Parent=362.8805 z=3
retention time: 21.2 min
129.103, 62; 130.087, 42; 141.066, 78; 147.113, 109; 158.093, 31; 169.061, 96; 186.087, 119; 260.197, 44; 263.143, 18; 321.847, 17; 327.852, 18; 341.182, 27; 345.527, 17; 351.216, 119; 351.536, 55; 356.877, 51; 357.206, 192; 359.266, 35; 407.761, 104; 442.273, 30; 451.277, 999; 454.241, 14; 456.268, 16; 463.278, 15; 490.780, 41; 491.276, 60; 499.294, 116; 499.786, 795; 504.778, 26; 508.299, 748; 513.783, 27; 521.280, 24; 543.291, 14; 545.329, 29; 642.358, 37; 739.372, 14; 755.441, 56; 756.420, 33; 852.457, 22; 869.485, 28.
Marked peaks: 147.113 y1, 260.197 y2, 359.266 y3, 545.329 y5, 351.216 y6^2, 407.761 y7^2, 451.277 y8^2, 508.299 y9^2, 186.087 b2, 129.103 y1-H2O, 130.087 y1-NH3, 442.273 y8-H2O^2, 499.294 y9-H2O^2, 499.786 y9-NH3^2, 169.061 b2-NH3, 263.143 b5-NH3^2, 158.093 a2, 356.877 p-H2O^3, 357.206 p-NH3^3
Peptide: ANSLRGEVLK
ID confidence: 0.99
Elemental formula: C46H83N15O15 | Theoretical neutral mass: 1085.6193 Da | Precursor error: +0.3 ppm | Bond coverage: 8 of 9 | Stretches of unproven order: G6-E7

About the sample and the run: Sample details: run type: standard. Fragmented by HCD. Origin: chemical peptide synthesis.